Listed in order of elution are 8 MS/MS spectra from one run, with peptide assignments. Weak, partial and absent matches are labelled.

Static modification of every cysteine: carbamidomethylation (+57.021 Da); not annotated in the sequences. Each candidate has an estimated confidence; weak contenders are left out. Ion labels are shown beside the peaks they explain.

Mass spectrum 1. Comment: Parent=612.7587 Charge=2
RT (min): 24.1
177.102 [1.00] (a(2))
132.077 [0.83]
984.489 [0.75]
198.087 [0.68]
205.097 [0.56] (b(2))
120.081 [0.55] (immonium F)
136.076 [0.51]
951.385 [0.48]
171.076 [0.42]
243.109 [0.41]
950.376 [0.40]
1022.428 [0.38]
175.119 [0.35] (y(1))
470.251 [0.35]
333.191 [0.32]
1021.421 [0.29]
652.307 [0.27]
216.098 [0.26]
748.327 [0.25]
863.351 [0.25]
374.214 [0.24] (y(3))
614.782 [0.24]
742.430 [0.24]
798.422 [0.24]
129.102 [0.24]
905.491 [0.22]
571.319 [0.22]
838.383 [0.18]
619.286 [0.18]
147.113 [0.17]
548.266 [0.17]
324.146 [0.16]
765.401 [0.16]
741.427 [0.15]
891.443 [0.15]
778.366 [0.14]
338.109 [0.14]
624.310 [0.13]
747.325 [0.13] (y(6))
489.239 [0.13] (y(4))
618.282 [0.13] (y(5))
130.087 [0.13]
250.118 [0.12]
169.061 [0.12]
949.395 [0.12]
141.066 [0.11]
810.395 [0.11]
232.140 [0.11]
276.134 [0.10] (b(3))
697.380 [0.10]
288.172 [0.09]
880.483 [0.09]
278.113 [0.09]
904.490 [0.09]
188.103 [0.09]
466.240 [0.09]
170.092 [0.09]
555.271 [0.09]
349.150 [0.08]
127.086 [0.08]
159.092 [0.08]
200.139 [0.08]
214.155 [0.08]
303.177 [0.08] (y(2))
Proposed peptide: GFASDEEDAQR (high, 99%)

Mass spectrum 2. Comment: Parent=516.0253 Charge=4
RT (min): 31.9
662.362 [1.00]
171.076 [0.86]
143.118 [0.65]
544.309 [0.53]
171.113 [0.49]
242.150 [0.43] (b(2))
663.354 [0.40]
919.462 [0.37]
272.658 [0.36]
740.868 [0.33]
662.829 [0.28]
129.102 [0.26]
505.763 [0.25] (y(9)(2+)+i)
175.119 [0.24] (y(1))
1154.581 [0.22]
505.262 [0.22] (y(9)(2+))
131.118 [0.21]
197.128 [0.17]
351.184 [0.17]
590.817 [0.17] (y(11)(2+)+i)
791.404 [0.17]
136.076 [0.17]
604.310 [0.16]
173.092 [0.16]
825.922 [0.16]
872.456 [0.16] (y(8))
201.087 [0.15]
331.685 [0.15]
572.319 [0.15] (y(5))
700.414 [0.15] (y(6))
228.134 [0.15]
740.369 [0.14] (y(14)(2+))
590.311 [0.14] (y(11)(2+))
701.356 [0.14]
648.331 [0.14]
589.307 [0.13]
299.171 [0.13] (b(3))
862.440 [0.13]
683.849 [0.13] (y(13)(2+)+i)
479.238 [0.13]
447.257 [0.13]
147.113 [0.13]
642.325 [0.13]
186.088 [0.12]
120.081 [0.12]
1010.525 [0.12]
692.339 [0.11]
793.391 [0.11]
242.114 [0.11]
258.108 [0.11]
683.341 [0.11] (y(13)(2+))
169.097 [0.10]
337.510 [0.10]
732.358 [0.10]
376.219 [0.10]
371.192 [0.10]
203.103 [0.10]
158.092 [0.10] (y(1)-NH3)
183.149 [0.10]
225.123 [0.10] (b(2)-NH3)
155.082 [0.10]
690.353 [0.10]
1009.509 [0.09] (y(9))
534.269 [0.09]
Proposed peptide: LQGLGINADGIHGDKPQATR (high, 99%)

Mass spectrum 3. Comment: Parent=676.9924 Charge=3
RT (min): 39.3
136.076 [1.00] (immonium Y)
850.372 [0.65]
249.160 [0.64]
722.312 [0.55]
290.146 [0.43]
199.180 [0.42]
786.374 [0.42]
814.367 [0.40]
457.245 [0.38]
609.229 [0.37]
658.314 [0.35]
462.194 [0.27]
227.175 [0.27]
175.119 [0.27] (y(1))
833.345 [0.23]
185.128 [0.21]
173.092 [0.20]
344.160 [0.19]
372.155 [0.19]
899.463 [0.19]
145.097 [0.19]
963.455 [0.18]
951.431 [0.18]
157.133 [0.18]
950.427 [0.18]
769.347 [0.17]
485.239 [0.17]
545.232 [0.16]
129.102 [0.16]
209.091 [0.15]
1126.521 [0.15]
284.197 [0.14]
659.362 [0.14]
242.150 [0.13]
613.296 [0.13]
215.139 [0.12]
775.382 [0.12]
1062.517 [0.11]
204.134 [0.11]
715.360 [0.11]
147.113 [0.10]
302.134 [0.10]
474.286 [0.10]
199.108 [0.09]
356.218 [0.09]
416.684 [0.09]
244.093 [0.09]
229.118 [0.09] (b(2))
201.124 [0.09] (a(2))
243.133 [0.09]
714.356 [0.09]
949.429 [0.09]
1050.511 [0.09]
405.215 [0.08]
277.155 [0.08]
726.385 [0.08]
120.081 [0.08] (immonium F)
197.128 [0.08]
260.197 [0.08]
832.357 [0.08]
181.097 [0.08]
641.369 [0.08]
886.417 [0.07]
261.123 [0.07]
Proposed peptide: VEAIVAHEYFHNWSGNR (low, 45%)

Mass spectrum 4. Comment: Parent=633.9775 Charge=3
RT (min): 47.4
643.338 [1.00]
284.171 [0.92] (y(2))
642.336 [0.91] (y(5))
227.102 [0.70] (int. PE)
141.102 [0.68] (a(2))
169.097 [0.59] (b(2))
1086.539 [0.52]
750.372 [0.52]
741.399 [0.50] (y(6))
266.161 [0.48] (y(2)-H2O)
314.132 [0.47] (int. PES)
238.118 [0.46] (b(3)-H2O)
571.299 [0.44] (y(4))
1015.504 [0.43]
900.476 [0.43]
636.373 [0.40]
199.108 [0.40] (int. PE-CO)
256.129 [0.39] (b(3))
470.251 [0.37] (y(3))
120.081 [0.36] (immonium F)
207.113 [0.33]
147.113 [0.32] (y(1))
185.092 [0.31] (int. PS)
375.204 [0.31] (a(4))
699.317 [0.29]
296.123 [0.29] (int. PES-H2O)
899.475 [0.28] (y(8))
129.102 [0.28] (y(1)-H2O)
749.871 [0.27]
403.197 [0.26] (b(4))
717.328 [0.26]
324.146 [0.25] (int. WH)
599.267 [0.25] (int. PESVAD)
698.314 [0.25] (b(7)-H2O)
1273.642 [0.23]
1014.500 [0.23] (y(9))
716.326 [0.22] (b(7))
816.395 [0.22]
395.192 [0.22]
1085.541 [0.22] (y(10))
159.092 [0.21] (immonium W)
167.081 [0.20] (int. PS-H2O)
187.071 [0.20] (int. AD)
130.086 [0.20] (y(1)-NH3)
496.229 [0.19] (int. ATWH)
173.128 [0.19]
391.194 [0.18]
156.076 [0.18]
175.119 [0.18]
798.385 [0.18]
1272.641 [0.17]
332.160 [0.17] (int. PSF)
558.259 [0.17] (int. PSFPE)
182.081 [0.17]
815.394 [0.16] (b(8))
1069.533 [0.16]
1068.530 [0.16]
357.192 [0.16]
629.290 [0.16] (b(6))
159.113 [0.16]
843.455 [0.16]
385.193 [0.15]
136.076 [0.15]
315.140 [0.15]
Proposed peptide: APSFPESVADGTVATWHK (fairly high, 95%)

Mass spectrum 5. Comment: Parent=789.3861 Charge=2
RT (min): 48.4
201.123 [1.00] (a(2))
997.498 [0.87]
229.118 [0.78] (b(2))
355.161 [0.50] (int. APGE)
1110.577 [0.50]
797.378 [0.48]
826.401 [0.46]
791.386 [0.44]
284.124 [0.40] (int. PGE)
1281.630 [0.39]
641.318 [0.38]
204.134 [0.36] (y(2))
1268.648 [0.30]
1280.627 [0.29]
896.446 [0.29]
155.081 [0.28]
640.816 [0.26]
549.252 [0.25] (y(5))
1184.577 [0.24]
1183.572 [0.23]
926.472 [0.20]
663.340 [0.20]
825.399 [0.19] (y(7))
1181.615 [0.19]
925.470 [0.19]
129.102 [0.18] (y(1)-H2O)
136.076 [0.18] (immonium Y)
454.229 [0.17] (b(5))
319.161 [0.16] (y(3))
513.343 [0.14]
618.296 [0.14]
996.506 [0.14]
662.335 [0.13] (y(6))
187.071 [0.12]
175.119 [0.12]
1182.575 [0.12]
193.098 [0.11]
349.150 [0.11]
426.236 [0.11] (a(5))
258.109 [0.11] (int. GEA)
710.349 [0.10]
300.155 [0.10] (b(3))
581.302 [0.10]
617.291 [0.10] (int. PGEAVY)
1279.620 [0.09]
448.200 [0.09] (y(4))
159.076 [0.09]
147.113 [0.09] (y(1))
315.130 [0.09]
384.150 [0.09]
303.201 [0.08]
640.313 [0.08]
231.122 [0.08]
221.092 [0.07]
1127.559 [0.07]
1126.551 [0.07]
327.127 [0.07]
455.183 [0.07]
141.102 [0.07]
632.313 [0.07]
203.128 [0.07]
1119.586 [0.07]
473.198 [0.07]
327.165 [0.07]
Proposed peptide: DLAPGEAVYITEDGK (high, 99%)

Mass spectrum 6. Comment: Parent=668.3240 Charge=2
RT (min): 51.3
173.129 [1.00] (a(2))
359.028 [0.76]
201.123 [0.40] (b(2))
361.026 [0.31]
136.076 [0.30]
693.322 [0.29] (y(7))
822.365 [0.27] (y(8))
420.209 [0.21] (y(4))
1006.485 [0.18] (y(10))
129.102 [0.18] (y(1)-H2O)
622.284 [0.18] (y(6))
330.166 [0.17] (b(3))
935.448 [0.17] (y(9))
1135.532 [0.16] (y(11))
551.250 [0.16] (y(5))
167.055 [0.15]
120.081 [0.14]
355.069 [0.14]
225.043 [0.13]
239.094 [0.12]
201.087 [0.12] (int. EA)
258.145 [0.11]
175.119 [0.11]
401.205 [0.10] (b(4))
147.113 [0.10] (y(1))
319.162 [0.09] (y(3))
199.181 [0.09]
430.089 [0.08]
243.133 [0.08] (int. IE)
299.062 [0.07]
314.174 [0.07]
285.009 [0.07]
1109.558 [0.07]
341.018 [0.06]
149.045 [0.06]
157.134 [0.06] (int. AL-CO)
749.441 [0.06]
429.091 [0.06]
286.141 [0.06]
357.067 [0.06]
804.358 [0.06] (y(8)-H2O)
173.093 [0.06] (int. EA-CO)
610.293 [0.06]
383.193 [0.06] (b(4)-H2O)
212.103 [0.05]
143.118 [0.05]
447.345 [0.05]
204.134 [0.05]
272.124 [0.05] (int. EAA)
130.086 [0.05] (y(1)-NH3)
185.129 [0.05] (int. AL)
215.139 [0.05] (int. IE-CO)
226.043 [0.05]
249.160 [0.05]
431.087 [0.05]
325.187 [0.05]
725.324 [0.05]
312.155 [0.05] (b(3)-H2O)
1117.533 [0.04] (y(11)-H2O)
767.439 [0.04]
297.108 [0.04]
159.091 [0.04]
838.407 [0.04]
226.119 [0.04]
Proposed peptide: SIEALEAAMTGDK (high, 99%)

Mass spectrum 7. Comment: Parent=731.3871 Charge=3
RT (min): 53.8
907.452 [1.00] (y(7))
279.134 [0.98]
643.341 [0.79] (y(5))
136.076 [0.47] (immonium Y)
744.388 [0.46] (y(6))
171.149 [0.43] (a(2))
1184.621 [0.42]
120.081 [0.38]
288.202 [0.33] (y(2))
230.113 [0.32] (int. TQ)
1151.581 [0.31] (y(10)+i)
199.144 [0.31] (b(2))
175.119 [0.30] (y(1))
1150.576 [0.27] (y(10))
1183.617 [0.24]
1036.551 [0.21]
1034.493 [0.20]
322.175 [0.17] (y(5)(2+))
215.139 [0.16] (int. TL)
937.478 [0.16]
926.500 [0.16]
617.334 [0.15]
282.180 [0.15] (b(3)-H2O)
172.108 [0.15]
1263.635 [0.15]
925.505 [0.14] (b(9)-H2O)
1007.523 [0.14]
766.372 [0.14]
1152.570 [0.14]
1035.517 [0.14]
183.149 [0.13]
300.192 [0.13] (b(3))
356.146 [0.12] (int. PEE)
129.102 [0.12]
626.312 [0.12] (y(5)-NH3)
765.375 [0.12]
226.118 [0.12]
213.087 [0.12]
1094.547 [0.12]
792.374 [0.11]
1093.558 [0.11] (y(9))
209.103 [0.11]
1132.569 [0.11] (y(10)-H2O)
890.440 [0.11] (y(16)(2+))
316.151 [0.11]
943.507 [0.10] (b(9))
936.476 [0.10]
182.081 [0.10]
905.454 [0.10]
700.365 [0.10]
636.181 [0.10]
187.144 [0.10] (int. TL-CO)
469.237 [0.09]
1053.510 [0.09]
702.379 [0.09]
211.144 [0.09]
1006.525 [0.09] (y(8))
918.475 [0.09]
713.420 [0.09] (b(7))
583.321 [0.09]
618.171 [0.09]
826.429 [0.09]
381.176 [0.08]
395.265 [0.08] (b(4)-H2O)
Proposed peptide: VVTLTQATEVGSVYTPEEIR (high, 99%)

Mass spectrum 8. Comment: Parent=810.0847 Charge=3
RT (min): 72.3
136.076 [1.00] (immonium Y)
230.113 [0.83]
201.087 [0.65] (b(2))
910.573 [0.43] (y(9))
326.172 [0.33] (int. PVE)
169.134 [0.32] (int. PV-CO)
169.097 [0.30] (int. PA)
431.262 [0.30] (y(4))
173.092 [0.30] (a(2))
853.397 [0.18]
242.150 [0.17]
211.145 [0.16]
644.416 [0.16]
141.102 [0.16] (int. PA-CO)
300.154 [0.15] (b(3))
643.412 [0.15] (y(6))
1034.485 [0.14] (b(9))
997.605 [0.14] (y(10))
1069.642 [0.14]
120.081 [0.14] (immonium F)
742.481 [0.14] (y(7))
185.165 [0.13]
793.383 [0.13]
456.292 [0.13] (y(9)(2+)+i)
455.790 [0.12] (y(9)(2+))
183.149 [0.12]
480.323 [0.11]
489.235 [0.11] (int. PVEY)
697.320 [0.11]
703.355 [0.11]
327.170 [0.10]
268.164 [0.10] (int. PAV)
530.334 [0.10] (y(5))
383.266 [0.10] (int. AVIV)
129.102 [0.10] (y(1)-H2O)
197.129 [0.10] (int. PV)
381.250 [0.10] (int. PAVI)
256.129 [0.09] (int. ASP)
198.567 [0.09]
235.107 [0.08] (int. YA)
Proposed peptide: AEVFDFPVEYYASPAVIVVNAK (fairly high, 90%)

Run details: The enzyme used for digestion was trypsin. Acquisition: HCD on Q Exactive Plus.